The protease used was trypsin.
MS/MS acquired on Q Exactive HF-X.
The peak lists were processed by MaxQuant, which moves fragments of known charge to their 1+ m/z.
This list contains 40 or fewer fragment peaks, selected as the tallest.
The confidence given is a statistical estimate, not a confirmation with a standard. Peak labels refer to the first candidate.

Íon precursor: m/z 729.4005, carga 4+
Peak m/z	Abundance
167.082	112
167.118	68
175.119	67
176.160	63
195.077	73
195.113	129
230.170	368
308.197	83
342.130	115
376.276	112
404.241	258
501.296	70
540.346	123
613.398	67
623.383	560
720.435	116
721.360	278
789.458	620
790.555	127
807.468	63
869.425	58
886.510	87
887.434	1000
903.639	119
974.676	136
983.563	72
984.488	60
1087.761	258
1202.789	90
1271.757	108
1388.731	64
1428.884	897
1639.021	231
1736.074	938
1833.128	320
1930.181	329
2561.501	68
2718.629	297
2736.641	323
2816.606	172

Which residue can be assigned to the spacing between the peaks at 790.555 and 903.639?
Gap of 113.084 observed, consistent with residue mass 113.084 for leucine or isoleucine (L/I).

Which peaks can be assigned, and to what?
167.118 -> int. PP-28; 195.113 -> int. PP; 230.170 -> tag ion; 308.197 -> int. PPI; 342.130 -> int. PED; 376.276 -> y1; 540.346 -> b3; 623.383 -> b4-98; 720.435 -> b5-98; 721.360 -> b4; 790.555 -> y3; 887.434 -> b6-98; 903.639 -> y4; 974.676 -> y5; 984.488 -> b7-98; 1087.761 -> y6; 1202.789 -> y7; 1388.731 -> b11-98; 1428.884 -> y9; 1639.021 -> y11; 1736.074 -> y12; 1833.128 -> y13; 1930.181 -> y14

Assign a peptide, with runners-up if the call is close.
(tmt)-GPRT(ph)PS(ph)PPPPIPEDIALGK(tmt)K(tmt) (99%)

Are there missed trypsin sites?
2, on the C-terminal side of R3 and K19.